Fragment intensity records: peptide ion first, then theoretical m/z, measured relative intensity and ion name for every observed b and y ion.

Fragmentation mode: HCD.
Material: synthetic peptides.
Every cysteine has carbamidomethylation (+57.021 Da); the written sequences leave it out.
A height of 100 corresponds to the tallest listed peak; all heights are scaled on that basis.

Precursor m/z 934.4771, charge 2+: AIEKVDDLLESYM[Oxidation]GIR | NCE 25
(175.119 18%) y1
(185.128 24%) b2
(314.171 21%) b3
(345.224 15%) y3
(442.266 21%) b4
(492.260 9%) y4
(541.334 68%) b5
(655.323 12%) y5
(656.361 35%) b6
(742.355 50%) y6
(771.388 50%) b7
(777.895 74%) y13 2+
(842.417 91%) y14 2+
(871.398 71%) y7
(884.472 26%) b8
(898.959 9%) y15 2+
(984.482 59%) y8
(997.556 29%) b9
(1097.566 56%) y9
(1126.599 29%) b10
(1212.593 41%) y10
(1213.631 15%) b11
(1327.620 100%) y11
(1426.688 76%) y12
(1554.783 12%) y13
(1683.826 3%) y14
(1693.835 9%) b15

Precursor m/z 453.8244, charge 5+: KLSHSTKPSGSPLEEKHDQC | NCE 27
(179.048 100%) y1
(233.642 16%) b4 2+
(307.107 13%) y2
(329.218 4%) b3
(344.148 10%) y5 2+
(370.868 9%) b11 3+
(385.841 26%) y9 3+
(391.730 6%) b7 2+
(403.219 25%) b12 3+
(408.669 18%) y6 2+
(440.914 4%) b13 3+
(473.190 6%) y7 2+
(483.928 4%) b14 3+
(512.283 7%) b10 2+
(529.732 10%) y8 2+
(555.799 34%) b11 2+
(559.193 6%) y4
(578.259 62%) y9 2+
(600.612 24%) y16 3+
(621.775 4%) y10 2+
(650.285 7%) y11 2+
(653.669 15%) b18 3+
(654.357 13%) b6
(660.867 7%) b13 2+
(687.288 9%) y5
(693.801 4%) y12 2+
(725.388 6%) b14 2+
(742.328 18%) y13 2+
(816.331 9%) y6
(945.373 7%) y7

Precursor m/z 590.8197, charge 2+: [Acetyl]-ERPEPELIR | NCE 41
(175.119 92%) y1
(288.203 8%) y2
(314.195 9%) y5 2+
(326.158 3%) b5 2+
(328.162 59%) b2
(401.287 29%) y3
(425.214 6%) b3
(427.243 7%) y7 2+
(505.293 19%) y8 2+
(530.330 4%) y4
(554.257 50%) b4
(627.382 100%) y5
(651.310 3%) b5
(756.425 12%) y6
(780.352 86%) b6
(853.478 89%) y7
(893.436 33%) b7
(1006.520 6%) b8

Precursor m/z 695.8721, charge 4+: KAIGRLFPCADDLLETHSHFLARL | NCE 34
(132.102 39%) y1
(200.139 32%) b2
(288.203 16%) y2
(313.223 10%) b3
(359.240 32%) y3
(378.729 19%) y6 2+
(393.753 23%) b7 2+
(422.245 23%) y7 2+
(442.279 10%) b8 2+
(472.324 35%) y4
(490.775 45%) y8 2+
(522.295 13%) b9 2+
(526.346 10%) b5
(541.299 74%) y9 2+
(557.813 13%) b10 2+
(605.820 35%) y10 2+
(615.327 10%) b11 2+
(619.393 68%) y5
(639.430 3%) b6
(662.362 45%) y11 2+
(665.663 19%) y17 3+
(672.840 45%) b12 2+
(718.904 35%) y12 2+
(729.382 19%) b13 2+
(756.452 74%) y6
(776.418 26%) y13 2+
(785.924 10%) b14 2+
(804.414 3%) y20 3+
(823.422 45%) y21 3+
(833.931 23%) y14 2+
(843.484 100%) y7
(850.445 10%) b15 2+
(861.116 61%) y22 3+
(869.450 29%) y15 2+
(884.795 94%) y23 3+
(900.969 10%) b16 2+
(949.465 23%) y16 2+
(980.542 45%) y8
(997.991 19%) y17 2+
(1081.590 26%) y9
(1210.633 26%) y10
(1211.620 13%) b21 2+

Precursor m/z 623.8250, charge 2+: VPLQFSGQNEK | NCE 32
(147.113 8%) y1
(197.128 33%) b2
(276.155 3%) y2
(310.213 8%) b3
(331.659 1%) y6 2+
(390.198 11%) y3
(438.271 12%) b4
(469.222 5%) y8 2+
(518.257 2%) y4
(525.764 3%) y9 2+
(574.291 100%) y10 2+
(575.278 18%) y5
(585.340 4%) b5
(662.310 41%) y6
(672.372 1%) b6
(729.393 1%) b7
(809.379 74%) y7
(857.452 3%) b8
(937.437 46%) y8
(971.495 2%) b9
(1050.521 44%) y9
(1100.537 2%) b10
(1147.574 12%) y10

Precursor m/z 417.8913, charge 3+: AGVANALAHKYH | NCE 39
(129.066 18%) b2
(156.077 100%) y1
(228.134 12%) b3
(292.651 14%) y4 2+
(299.171 9%) b4
(319.140 38%) y2
(328.169 12%) y5 2+
(384.711 7%) y6 2+
(413.214 2%) b5
(420.230 7%) y7 2+
(447.235 28%) y3
(477.251 3%) y8 2+
(512.770 4%) y9 2+
(584.294 16%) y4
(655.331 19%) y5
(768.415 6%) y6
(839.452 4%) y7
(953.495 1%) y8

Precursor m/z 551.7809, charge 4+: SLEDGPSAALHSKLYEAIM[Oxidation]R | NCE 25
(175.119 1%) y1
(201.123 44%) b2
(322.154 1%) y2
(330.166 5%) b3
(435.238 3%) y3
(445.193 3%) b4
(483.262 1%) y12 3+
(506.276 4%) y4
(506.941 1%) y13 3+
(535.952 5%) y14 3+
(563.800 5%) y9 2+
(568.303 29%) y15 3+
(587.310 47%) y16 3+
(625.652 65%) y17 3+
(632.329 12%) y10 2+
(635.318 11%) y5
(647.325 5%) b13 2+
(668.667 100%) y18 3+
(688.871 8%) y11 2+
(706.361 3%) y19 3+
(724.390 13%) y12 2+
(759.909 11%) y13 2+
(798.381 9%) y6
(803.424 9%) y14 2+
(851.951 7%) y15 2+
(880.462 13%) y16 2+
(911.466 4%) y7
(937.975 4%) y17 2+